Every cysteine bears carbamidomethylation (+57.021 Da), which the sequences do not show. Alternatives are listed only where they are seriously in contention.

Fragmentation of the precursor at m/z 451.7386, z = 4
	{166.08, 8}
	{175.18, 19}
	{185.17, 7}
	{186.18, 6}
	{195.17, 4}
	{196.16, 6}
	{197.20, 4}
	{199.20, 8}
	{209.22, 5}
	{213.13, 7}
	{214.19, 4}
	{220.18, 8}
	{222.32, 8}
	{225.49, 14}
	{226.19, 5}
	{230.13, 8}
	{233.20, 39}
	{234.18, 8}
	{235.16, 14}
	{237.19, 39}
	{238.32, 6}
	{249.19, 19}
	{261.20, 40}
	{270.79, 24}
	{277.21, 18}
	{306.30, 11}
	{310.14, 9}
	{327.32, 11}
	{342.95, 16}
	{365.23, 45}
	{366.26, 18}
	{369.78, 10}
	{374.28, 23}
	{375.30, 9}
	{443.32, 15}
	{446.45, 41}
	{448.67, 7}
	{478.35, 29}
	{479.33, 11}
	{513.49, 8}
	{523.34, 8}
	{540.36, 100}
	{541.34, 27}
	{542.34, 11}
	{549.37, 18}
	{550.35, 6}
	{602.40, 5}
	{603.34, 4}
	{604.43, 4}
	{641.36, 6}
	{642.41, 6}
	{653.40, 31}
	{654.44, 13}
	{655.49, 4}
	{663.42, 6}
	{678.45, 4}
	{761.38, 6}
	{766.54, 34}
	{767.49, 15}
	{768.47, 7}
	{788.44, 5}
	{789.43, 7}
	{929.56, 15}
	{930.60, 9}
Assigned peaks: y4 540.36; b3 365.23; b2 237.19; y6 766.54; y5 653.40; b4 478.35; y4 isotope 541.34; y4^2+ 270.79; y1 175.18; b5 549.37; y8^3+ 342.95; y3 443.32; y7 929.56; y6 isotope 767.49; y5 isotope 654.44; b4 isotope 479.33; y2 306.30; y5^2+ 327.32; y7 isotope 930.60; y4-NH3 or y13^3+ 523.34; y3^2+ 222.32; b6 663.42; b5 isotope 550.35; b7-NH3 761.38; a2 209.22
First choice: VHQLANDPYLLPHMR (0.99)
Calculated monoisotopic mass: 1802.9250 Da | Precursor error: +0.2 ppm | Bond coverage: 13 of 14 | From protein: Serine/threonine-protein kinase tousled-like 1 (TLK1, Q9UKI8) | Precursor neutral mass: 1802.925 Da | Order not shown by the fragments: V1-H2

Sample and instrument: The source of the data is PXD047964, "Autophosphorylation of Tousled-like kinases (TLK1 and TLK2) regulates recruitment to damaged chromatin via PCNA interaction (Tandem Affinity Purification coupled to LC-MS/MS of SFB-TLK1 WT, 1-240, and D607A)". Source species: Homo sapiens. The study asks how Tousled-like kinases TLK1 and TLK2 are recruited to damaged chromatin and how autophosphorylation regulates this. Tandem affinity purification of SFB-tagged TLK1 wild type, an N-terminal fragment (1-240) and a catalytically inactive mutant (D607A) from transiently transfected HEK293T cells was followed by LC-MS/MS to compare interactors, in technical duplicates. Conditions of this sample: strain: HEK293T; material: cells; treatment: tandem affinity purification with SFB-TLK1 bait; extract: streptavidin and S-protein affinity purified complexes. Digestion protease: trypsin. The mass spectrometer was Orbitrap Fusion Lumos. Fragments were measured at unit resolution, so match them within 0.5 m/z.